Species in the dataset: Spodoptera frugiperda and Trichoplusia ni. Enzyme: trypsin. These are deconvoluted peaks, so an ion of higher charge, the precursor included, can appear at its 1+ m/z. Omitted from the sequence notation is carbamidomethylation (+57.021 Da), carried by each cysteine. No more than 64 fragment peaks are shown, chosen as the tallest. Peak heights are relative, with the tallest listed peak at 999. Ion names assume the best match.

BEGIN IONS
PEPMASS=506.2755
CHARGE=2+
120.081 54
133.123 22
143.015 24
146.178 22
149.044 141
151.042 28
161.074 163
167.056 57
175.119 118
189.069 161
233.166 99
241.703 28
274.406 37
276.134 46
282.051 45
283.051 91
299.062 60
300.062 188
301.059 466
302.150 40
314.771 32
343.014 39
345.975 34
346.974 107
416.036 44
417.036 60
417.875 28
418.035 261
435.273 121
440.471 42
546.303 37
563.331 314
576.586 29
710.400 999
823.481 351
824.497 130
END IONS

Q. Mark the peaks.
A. 175.119 [y1+]; 435.273 [y3+]; 563.331 [y4+]; 710.400 [y5+]; 823.481 [y6+]; 189.069 [b2+]; 302.150 [b3+]; 546.303 [y4-NH3+]; 161.074 [a2+]; 276.134 [int. FQ]; 120.081 [imm(F)]

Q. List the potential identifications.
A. {"GMIFQFIR": "99%"}

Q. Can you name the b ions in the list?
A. b2 and b3.